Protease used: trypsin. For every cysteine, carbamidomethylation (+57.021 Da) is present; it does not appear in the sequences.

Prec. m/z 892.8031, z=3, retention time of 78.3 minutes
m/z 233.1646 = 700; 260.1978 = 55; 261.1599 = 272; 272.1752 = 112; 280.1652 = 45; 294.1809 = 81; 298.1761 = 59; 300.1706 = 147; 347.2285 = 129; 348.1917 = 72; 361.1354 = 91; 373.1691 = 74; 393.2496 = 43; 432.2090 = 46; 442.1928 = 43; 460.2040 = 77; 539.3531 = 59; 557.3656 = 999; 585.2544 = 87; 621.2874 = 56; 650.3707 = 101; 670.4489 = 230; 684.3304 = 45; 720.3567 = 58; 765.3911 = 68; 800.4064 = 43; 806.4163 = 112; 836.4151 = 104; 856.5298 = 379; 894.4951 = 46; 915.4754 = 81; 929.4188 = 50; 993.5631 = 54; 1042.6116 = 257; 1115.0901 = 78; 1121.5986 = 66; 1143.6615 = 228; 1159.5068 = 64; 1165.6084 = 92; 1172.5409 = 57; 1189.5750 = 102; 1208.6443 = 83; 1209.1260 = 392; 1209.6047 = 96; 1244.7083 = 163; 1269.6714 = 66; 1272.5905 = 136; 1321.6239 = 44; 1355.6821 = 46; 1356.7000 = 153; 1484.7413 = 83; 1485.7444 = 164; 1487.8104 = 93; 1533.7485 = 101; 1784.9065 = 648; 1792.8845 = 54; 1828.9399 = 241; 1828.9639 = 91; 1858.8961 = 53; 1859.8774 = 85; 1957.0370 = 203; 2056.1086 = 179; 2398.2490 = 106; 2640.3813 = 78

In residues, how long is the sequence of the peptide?
Residues: 23.

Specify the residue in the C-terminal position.
Residue: lysine (K).

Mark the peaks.
233.1646: a2; 260.1978: y2; 261.1599: b2; 272.1752: internal-WI-CO; 280.1652: internal-PLS-H2O; 298.1761: internal-PLS; 300.1706: internal-WI; 347.2285: y3; 348.1917: b3; 361.1354: internal-STGD; 373.1691: internal-WW; 460.2040: internal-DDKT; 539.3531: y5-H2O; 557.3656: y5; 585.2544: internal-PEDDK; 621.2874: b6; 670.4489: y6; 720.3567: b7; 856.5298: y7; 1042.6116: y8; 1143.6615: y9; 1172.5409: b11-NH3; 1189.5750: b11; 1244.7083: y10; 1487.8104: y12; 1533.7485: b14; 1828.9399: y15; 1957.0370: y16; 2056.1086: y17; 2398.2490: y21-H2O

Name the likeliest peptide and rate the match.
  FLSTGDVKPEDDKTTWWIPLSLK: firm

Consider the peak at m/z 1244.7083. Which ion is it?
The ion at m/z 1244.7083 is y10, corresponding to the last 10 residues (TTWWIPLSLK), charge 1+.

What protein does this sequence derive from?
Leukotriene A-4 hydrolase homolog (SMACR_09169, A0A8S9A0X3), residues 627 to 649.

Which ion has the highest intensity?
At m/z 557.3656 the ion is y5, which denotes the last 5 residues (PLSLK), charge 1+.

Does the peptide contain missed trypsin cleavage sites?
1, C-terminal to K13.